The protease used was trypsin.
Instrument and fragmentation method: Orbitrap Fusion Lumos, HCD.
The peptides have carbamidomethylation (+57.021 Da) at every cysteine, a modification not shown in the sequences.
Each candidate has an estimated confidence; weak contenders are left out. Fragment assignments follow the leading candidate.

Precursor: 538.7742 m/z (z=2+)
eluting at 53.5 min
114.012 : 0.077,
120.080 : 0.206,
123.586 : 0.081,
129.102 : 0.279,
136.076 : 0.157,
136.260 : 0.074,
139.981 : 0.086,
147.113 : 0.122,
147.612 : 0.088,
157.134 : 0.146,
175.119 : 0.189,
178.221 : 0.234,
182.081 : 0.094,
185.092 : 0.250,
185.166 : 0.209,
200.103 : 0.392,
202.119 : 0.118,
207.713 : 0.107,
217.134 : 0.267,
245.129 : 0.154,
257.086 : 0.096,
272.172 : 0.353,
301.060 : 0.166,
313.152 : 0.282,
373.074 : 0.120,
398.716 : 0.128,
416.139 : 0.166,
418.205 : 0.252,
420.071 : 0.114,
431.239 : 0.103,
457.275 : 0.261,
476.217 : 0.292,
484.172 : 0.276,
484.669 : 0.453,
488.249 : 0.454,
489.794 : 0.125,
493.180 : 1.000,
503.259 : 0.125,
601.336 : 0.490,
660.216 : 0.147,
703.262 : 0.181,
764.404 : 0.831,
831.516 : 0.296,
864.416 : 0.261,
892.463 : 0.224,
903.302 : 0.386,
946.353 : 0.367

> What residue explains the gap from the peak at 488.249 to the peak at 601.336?
The peaks are 113.087 apart, matching leucine or isoleucine (L/I) with residue mass 113.084.

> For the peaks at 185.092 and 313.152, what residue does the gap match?
For a gap of 128.060, the match is glutamine (Q), with residue mass 128.059.

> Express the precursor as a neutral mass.
The m/z less the proton mass (1.00728), all multiplied by 2, is 1075.534 Da.

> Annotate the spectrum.
y_1 +R (175.119); y_2 +P (272.172); y_4 +SE (488.249); y_5 +L (601.336); y_6 +Y (764.404); y_7 +Q (892.463); b_2 +(+42.01)-AA (185.092); b_3 +Q (313.152); b_4 +Y (476.217); imm(Y) (136.076)

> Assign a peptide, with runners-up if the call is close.
1) (+42.01)-AAQYLSEPR (prob. 0.99)

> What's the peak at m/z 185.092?
The ion b_2 accounts for m/z 185.092: the first 2 residues (AA), charge 1+.

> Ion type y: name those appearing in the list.
y1, y2, y4, y5, y6 and y7.

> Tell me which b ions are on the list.
b2, b3 and b4.

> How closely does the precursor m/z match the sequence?
Calc. m/z 538.7722, error +3.7 ppm.